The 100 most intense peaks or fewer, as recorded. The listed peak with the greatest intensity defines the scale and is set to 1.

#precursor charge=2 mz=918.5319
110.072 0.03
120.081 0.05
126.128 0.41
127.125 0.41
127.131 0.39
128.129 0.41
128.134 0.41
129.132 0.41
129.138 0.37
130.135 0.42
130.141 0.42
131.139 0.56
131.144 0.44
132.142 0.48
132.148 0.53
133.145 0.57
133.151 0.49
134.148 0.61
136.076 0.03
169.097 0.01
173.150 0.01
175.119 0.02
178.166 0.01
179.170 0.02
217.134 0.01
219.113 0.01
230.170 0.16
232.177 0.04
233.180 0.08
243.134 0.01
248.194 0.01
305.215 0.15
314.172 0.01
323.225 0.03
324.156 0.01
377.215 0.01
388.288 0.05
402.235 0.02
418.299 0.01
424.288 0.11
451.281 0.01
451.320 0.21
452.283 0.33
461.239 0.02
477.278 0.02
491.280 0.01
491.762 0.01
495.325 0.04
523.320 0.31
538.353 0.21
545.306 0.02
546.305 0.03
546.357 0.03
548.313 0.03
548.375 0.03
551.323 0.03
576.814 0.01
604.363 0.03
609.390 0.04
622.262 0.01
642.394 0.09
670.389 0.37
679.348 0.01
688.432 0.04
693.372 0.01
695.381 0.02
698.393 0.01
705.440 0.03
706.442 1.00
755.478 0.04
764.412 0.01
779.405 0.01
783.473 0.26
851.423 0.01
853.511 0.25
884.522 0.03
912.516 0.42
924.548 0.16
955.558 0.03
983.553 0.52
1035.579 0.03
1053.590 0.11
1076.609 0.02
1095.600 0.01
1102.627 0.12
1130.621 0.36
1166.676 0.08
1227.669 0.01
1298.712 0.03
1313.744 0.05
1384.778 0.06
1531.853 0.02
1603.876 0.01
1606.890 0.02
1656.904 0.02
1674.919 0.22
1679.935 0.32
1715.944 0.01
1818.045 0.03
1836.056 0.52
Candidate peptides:
- [TMTpro]-FAFLEAFPASK[TMTpro], 0.99
Modifications: a TMTpro tag on the N-terminus and a TMTpro tag on K11 | Molecular formula: C77[13C]14H136N14[15N]4O21 | Calculated mass: 1835.0479 Da | Error: +0.8 ppm | Cleavages seen: 10 of 10 | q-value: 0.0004 | From protein: ER membrane protein complex subunit 1 (EMC1, A0A9F2R5J4) | Protein positions: 20-30 | Taxon: Python bivittatus | Neutral mass: 1835.049 Da | Residues whose order the peaks leave open: none
Explained peaks:
706.442 y(4)
134.148 reporter
133.145 reporter
131.139 reporter
132.148 reporter
983.553 b(6)
1836.056 precursor
133.151 reporter
132.142 reporter
131.144 reporter
130.141 reporter
912.516 b(5)
130.135 reporter
127.125 reporter
126.128 reporter
129.132 reporter
128.129 reporter
128.134 reporter
127.131 reporter
129.138 reporter
670.389 b(3)
1130.621 b(7)
452.283 b(1)
523.320 b(2)
783.473 b(4)
853.511 y(5)
538.353 y(2)
451.320 y(1)
924.548 y(6)
305.215 whole tag
1102.627 a(7)
424.288 a(1)
1053.590 y(7)
642.394 a(3)
1166.676 y(8)
1384.778 y(10)
1313.744 y(9)
120.081 imm F
755.478 a(4)
609.390 y(3)
688.432 y(4)-H2O
495.325 a(2)
884.522 a(5)
1298.712 b(9)
1035.579 y(7)-H2O
955.558 a(6)
461.239 internal AFLE
243.134 internal LE
1227.669 b(8)
314.172 internal LEA
219.113 internal AF
169.097 internal PA

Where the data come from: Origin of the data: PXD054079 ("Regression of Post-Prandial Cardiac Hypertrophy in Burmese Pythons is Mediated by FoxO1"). Biological source: Python bivittatus. The sample: material: heart ventricle tissue; mixed: pooled feeding timepoints (TMT multiplex). Proteins were proteolysed with trypsin. Spectra were acquired on Q Exactive HF-X. Fragment peaks have been charge-reduced to 1+ wherever their charge could be determined.